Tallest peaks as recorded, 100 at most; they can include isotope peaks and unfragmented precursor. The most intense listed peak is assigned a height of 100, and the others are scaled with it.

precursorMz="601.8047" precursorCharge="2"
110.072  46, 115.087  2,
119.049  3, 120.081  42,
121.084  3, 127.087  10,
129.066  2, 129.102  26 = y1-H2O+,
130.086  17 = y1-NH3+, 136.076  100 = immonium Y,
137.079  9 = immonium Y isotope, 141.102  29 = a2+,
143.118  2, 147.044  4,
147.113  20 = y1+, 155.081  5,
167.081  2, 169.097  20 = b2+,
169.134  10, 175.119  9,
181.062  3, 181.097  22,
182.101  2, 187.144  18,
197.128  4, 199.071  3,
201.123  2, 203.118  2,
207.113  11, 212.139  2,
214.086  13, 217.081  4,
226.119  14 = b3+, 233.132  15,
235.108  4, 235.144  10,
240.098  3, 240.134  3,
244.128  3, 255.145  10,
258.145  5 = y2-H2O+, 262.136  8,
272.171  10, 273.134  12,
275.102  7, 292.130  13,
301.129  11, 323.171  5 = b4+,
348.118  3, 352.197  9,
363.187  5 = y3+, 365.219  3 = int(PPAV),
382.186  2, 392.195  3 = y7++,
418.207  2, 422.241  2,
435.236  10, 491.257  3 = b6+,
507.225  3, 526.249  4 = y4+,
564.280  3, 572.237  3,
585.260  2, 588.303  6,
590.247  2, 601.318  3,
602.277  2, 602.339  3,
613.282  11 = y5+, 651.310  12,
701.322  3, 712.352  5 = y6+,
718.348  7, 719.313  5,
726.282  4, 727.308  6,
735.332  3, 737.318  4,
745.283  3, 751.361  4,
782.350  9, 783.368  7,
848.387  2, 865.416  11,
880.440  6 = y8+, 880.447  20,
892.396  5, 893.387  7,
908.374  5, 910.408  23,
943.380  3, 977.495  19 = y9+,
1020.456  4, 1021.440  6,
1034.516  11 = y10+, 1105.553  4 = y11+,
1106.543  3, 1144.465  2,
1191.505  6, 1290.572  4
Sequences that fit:
#1 PAGPPAVSYSEK (very high, 99%)
Modified residues: none; Elemental formula: C54H83N13O18; Monoisotopic mass: 1201.5979 Da; Precursor error: -2.5 ppm; Matched intensity: 37%; Bond coverage: 10 of 11; Measured neutral mass: 1201.595 Da

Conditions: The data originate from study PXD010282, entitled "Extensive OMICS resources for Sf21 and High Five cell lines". Species in the dataset: Spodoptera frugiperda and Trichoplusia ni. The sample: strain: Sf21; material: cells; extract: tryptic peptides, high pH reversed-phase prefractionated; method: MaxQuant Andromeda peak list, HCD FTMS. Proteolysis was carried out with trypsin. Processing: isotope clusters collapsed and converted to charge 1; other peaks left as measured.